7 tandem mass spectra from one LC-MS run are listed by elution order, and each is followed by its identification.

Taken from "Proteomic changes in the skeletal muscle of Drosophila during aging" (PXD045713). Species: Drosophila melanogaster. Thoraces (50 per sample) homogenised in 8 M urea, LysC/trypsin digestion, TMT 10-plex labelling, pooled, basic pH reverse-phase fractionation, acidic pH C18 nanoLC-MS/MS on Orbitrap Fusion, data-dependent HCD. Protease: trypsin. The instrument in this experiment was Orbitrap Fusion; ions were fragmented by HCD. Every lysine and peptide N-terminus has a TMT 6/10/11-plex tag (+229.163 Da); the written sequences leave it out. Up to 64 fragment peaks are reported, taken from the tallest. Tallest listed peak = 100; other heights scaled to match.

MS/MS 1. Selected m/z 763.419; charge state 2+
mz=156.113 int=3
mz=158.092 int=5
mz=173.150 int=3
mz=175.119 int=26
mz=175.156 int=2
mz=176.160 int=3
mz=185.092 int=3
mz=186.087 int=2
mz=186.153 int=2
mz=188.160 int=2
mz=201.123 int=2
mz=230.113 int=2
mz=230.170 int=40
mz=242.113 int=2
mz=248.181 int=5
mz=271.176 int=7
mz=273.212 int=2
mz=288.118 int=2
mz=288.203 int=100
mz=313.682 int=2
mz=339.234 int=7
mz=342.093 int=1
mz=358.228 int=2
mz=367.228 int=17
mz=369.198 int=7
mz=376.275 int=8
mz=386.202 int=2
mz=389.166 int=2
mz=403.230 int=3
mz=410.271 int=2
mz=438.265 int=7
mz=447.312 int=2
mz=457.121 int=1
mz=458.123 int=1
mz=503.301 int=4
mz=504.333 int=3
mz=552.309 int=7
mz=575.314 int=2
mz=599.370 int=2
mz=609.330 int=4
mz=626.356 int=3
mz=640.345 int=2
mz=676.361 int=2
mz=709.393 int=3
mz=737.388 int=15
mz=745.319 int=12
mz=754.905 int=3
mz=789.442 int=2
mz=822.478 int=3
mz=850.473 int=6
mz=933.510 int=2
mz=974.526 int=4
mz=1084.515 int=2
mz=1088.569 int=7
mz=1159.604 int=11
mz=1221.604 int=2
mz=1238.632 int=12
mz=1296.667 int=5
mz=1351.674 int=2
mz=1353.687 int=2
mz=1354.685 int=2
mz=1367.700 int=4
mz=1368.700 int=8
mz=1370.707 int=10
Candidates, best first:
#1 HANGQITTADLR: 0.99
Calculated mass: 1524.8211 Da
Interpreted peaks: {"288.203": "y2", "230.170": "intact tag", "175.119": "y1", "367.228": "b1", "737.388": "b5", "1238.632": "b10", "1159.604": "y11", "438.265": "b2", "339.234": "a1", "271.176": "y2-17", "1088.569": "y10", "552.309": "b3", "850.473": "b6", "158.092": "y1-17", "609.330": "b4", "974.526": "y9", "403.230": "y3", "822.478": "a6", "754.905": "precursor-17(2+)", "709.393": "a5", "386.202": "y3-17", "789.442": "y7", "575.314": "y5", "410.271": "a2", "676.361": "y6", "1221.604": "b10-17", "389.166": "int. TTAD", "186.087": "int. AN", "933.510": "b7-18", "288.118": "int. TAD"}

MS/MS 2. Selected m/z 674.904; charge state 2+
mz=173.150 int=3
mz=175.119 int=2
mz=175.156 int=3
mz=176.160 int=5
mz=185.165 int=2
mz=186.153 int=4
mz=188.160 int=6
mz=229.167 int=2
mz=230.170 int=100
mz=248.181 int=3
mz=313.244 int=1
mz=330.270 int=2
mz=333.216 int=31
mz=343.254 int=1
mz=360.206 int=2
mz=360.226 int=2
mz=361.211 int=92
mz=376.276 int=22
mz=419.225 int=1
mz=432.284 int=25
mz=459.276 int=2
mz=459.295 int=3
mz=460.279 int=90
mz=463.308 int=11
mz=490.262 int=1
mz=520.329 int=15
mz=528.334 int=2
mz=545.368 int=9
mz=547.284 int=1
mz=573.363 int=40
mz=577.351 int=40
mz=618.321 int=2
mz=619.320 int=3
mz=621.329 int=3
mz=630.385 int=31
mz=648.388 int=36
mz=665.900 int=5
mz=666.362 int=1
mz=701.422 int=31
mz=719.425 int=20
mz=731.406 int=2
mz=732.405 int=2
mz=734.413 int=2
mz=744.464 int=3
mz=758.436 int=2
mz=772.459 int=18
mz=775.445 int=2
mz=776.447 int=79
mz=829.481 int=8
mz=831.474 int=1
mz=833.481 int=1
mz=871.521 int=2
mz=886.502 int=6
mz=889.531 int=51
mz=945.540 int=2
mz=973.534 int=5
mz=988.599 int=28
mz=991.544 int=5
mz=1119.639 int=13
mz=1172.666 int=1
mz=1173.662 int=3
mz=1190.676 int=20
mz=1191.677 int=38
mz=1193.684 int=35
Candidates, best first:
#1 MVIGAAGGSK: 0.99
Calculated mass: 1347.7950 Da
Interpreted peaks: {"230.170": "intact tag", "361.211": "b1", "460.279": "b2", "776.447": "y7", "889.531": "y8", "577.351": "y4", "573.363": "b3", "648.388": "y5", "701.422": "b5", "333.216": "a1", "630.385": "b4", "988.599": "y9", "432.284": "a2", "376.276": "y1", "719.425": "y6", "772.459": "b6", "520.329": "y3", "463.308": "y2", "545.368": "a3", "829.481": "b7", "886.502": "b8", "665.900": "precursor-18(2+)", "973.534": "b9", "744.464": "a6", "871.521": "y8-18", "758.436": "y7-18", "945.540": "a9"}

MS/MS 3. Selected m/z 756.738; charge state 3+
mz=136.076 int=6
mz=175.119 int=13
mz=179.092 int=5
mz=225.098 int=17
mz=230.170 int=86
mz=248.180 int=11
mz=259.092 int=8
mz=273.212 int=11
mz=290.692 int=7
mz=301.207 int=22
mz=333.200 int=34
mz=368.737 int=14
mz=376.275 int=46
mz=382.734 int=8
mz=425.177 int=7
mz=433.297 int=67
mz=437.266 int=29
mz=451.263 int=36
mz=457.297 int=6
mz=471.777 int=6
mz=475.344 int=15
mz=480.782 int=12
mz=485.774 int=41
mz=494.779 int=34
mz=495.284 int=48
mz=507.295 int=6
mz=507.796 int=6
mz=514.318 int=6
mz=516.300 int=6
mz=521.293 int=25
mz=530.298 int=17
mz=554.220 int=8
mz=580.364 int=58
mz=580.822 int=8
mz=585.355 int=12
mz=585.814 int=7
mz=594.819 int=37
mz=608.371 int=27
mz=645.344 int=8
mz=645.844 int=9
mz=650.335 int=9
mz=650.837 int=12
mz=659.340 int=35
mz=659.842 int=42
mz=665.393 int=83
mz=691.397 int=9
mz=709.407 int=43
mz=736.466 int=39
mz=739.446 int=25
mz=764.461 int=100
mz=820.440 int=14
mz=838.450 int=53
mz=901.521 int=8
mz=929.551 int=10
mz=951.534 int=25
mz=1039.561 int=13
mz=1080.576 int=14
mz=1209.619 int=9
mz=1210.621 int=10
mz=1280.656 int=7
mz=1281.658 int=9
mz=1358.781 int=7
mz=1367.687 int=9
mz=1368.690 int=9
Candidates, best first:
#1 AHGIGVHSAEEIEEFGK: 0.99
Calculated mass: 2267.1952 Da
Interpreted peaks: {"764.461": "b6", "230.170": "intact tag", "665.393": "b5", "433.297": "y2", "580.364": "y3", "838.450": "y5", "495.284": "b3", "376.275": "y1", "709.407": "y4", "659.842": "b11(2+)+i", "485.774": "b8-18(2+)", "736.466": "a6", "594.819": "b10(2+)", "451.263": "b7(2+)", "659.340": "b11(2+)", "494.779": "b8(2+)", "333.200": "b5(2+)", "608.371": "b4", "521.293": "b9-18(2+)", "951.534": "y6", "301.207": "b1", "530.298": "b9(2+)", "225.098": "int. HS", "1080.576": "y7", "820.440": "y5-18", "650.837": "b11-18(2+)+i", "273.212": "a1", "1210.621": "y8+i", "1368.690": "y10+i", "1281.658": "y9+i", "1367.687": "y10", "1209.619": "y8", "650.335": "b11-18(2+)", "691.397": "y4-18", "382.734": "b6(2+)", "259.092": "int. EE", "901.521": "b7", "1280.656": "y9", "585.814": "b10-18(2+)", "425.177": "int. HSAE"}

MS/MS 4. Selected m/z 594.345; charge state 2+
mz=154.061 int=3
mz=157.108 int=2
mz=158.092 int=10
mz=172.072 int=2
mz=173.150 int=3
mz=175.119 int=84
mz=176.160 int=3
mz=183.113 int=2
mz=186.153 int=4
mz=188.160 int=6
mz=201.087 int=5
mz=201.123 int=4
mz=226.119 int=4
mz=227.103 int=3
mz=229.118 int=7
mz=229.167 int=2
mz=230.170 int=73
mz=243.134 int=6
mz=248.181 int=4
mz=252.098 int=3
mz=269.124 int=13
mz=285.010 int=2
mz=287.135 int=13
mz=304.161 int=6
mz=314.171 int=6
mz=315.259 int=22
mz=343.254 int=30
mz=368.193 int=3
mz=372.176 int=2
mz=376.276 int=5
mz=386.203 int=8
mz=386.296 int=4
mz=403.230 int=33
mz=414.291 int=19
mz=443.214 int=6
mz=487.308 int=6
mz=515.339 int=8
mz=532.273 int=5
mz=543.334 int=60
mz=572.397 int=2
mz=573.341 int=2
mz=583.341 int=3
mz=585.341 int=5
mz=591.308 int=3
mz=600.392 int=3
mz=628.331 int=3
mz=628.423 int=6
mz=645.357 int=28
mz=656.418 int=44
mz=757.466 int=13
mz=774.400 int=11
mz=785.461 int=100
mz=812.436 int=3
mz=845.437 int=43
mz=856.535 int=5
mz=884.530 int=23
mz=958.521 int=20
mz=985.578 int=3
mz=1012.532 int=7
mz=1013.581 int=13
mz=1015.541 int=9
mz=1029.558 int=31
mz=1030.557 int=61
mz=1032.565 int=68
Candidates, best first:
#1 LAELEVER: 0.99
Calculated mass: 1186.6760 Da
Interpreted peaks: {"785.461": "b5", "175.119": "y1", "230.170": "intact tag", "543.334": "b3", "656.418": "b4", "845.437": "y7", "403.230": "y3", "343.254": "b1", "645.357": "y5", "884.530": "b6", "315.259": "a1", "414.291": "b2", "757.466": "a5", "287.135": "y2-17", "1013.581": "b7", "774.400": "y6", "158.092": "y1-17", "386.203": "y3-17", "515.339": "a3", "229.118": "int. EV", "304.161": "y2", "443.214": "int. AELE", "243.134": "int. EL", "314.171": "int. AEL", "628.423": "a4", "532.273": "y4", "585.341": "precursor-18(2+)", "856.535": "a6", "201.087": "int. AE", "201.123": "int. EV-28", "386.296": "a2", "628.331": "y5-17", "985.578": "a7", "372.176": "int. ELE", "157.108": "y1-18"}

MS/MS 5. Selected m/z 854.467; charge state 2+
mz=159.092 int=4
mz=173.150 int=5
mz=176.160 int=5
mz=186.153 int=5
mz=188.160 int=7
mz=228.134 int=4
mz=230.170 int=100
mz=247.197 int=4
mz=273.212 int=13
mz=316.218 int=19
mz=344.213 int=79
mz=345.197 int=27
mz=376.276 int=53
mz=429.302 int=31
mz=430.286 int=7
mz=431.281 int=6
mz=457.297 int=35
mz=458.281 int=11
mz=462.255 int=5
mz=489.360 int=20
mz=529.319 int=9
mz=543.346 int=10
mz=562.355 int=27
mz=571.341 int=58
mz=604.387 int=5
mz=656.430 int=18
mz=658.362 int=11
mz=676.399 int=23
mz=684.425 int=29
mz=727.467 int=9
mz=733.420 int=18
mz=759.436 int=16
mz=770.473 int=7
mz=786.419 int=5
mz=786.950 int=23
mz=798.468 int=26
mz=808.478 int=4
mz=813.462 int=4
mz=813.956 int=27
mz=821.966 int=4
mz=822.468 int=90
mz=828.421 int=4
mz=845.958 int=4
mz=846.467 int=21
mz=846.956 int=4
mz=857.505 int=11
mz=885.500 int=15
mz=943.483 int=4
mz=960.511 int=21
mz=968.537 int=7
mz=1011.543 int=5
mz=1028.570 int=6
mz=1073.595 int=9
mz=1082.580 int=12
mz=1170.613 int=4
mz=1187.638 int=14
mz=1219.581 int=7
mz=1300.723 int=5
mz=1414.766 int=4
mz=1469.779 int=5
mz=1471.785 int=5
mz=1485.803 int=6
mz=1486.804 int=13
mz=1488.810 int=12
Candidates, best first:
#1 DIAEQNGFDIK: 0.98
Calculated mass: 1706.9245 Da
Interpreted peaks: {"230.170": "intact tag", "376.276": "y1", "345.197": "b1", "489.360": "y2", "458.281": "b2", "658.362": "b4", "529.319": "b3", "430.286": "a2", "1219.581": "b9", "786.419": "b5", "604.387": "y3", "808.478": "y5", "845.958": "precursor-17(2+)"}
Probably mixed in: NINLNSM[Oxidation]NWK, charge 2, m/z 854.47; its peaks: b2 457.297, y2 562.355, b3 571.341, y3 676.399, b4 684.425, b5 798.468, b6 885.500

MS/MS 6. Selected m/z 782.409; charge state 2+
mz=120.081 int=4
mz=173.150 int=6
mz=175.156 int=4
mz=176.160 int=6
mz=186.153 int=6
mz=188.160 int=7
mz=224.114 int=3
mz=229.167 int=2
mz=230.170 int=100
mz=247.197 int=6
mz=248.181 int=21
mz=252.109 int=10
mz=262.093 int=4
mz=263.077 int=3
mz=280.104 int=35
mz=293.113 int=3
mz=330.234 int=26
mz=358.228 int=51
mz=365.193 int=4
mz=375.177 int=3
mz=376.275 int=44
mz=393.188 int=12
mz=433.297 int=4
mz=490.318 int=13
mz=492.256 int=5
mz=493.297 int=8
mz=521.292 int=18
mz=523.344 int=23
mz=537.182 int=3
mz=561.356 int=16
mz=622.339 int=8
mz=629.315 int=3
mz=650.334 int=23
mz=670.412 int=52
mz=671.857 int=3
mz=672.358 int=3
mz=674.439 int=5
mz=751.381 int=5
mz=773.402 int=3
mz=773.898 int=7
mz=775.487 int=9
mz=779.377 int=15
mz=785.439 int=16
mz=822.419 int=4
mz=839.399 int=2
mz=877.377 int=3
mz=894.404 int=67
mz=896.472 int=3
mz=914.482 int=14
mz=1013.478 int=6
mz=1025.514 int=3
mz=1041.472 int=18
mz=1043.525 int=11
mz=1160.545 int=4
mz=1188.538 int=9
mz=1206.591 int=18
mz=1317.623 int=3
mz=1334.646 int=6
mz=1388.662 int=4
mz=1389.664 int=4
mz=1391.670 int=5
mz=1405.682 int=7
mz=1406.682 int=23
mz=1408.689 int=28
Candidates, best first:
#1 QYEEDFFK: 0.99
Calculated mass: 1562.8023 Da
Interpreted peaks: {"230.170": "intact tag", "894.404": "b5", "670.412": "y3", "358.228": "b1", "376.275": "y1", "330.234": "a1", "650.334": "b3", "523.344": "y2", "1041.472": "b6", "521.292": "b2", "1206.591": "y7", "785.439": "y4", "779.377": "b4", "914.482": "y5", "1043.525": "y6", "1188.538": "b7", "493.297": "a2", "622.339": "a3", "773.898": "precursor-17(2+)", "1013.478": "a6", "751.381": "a4", "1160.545": "a7", "120.081": "imm(F)", "877.377": "b5-17", "773.402": "precursor-18(2+)", "293.113": "int. YE", "896.472": "y5-18", "537.182": "int. YEED", "1025.514": "y6-18"}

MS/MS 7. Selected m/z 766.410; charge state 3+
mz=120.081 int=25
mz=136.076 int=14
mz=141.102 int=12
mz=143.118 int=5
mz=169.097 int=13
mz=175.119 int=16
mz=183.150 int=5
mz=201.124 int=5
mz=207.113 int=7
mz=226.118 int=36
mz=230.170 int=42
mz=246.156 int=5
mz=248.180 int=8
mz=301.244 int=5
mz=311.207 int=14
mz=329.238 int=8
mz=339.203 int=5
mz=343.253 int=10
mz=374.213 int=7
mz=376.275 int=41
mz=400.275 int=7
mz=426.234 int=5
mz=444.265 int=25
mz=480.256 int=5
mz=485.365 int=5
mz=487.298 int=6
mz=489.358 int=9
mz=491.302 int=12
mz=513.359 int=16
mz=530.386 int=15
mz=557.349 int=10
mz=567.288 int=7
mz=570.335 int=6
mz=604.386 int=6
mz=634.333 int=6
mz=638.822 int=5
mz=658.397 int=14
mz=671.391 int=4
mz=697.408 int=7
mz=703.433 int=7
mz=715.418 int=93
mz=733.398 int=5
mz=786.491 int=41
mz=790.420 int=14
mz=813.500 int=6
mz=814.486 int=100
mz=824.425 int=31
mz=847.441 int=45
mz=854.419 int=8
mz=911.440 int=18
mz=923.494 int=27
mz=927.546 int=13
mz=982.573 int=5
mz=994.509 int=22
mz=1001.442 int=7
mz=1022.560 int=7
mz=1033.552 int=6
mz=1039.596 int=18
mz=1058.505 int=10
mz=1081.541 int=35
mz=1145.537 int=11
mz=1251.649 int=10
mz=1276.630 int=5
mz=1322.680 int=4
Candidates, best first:
#1 VDLTGVPAGLSFGGYM[Oxidation]IQAR: 0.99
Calculated mass: 2296.2088 Da
Interpreted peaks: {"814.486": "b6", "715.418": "b5", "847.441": "y8-64", "230.170": "intact tag", "786.491": "a6", "226.118": "int. PAG", "1081.541": "y10-64", "444.265": "b2", "120.081": "imm(F)", "994.509": "y9-64", "1039.596": "b9", "911.440": "y8", "175.119": "y1", "136.076": "imm(Y)", "658.397": "b4", "790.420": "y7-64", "169.097": "int. PA", "141.102": "int. PA-28", "1145.537": "y10", "557.349": "b3", "1251.649": "y12-64", "1058.505": "y9", "329.238": "b1", "854.419": "y7", "374.213": "y3", "697.408": "b5-18", "570.335": "y5-64", "634.333": "y5", "487.298": "y4", "982.573": "b8", "339.203": "int. PAGL", "426.234": "int. PAGLS", "201.124": "int. LS", "246.156": "y2", "301.244": "a1", "733.398": "y6-64", "1322.680": "y13-64"}